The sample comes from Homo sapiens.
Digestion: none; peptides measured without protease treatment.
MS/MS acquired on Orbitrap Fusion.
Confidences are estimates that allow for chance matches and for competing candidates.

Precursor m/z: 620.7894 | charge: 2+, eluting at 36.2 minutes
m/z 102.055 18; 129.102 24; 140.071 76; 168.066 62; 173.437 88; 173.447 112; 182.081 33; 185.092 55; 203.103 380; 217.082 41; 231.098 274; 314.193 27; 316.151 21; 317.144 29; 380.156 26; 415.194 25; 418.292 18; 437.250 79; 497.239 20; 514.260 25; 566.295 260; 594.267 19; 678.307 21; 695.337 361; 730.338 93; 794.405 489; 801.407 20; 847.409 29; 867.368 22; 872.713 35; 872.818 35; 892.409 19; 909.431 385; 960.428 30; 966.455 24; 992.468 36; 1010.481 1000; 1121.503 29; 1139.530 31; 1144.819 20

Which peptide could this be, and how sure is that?
* TETDVEERVY, probability 0.99

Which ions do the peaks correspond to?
{"y1": 182.08, "y3": 437.25, "y4": 566.30, "y5": 695.34, "y6": 794.41, "y7": 909.43, "y8": 1010.48, "y9": 1139.53, "b2": 231.10, "b8": 960.43, "y5-17": 678.31, "y7-17": 892.41, "y8-18": 992.47, "y9-18": 1121.50, "a2": 203.10, "internal-TD": 217.08, "internal-TDV": 316.15, "internal-EER": 415.19, "internal-VEER": 514.26, "imm(E)": 102.06}

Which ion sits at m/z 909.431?
The peak at m/z 909.431 is the ion y7, which here means the last 7 residues (DVEERVY), charge 1+.

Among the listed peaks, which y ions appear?
y1, y3, y4, y5, y6, y7, y8 and y9.

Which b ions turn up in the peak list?
b2 and b8.

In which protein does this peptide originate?
2',5'-phosphodiesterase 12 (PDE12, Q6L8Q7), residues 226 to 235.